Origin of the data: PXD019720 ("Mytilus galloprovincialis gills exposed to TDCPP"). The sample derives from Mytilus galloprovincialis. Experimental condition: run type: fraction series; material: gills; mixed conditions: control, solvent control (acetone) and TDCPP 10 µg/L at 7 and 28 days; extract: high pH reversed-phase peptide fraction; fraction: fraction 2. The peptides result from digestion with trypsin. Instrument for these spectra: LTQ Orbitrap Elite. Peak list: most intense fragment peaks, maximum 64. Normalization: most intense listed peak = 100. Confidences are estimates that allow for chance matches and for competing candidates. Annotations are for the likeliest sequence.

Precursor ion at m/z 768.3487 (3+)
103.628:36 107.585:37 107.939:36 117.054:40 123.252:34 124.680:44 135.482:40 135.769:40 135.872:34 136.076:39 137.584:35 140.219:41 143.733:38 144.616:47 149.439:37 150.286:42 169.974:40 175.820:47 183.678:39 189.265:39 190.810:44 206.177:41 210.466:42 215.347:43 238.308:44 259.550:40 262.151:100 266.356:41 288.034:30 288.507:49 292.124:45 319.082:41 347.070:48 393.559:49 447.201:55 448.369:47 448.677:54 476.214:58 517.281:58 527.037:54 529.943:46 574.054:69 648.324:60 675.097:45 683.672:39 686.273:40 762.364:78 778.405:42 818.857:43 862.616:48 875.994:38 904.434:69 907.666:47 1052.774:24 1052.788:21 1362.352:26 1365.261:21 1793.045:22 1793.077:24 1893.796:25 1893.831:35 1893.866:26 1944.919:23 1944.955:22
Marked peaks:
mz,ion
904.434,y8
517.281,b3
648.324,b4
762.364,b5
136.076,imm Y
Putative peptide: (+229.16)-ESAMNYMEDVALANAC(+57.02)ER - 60%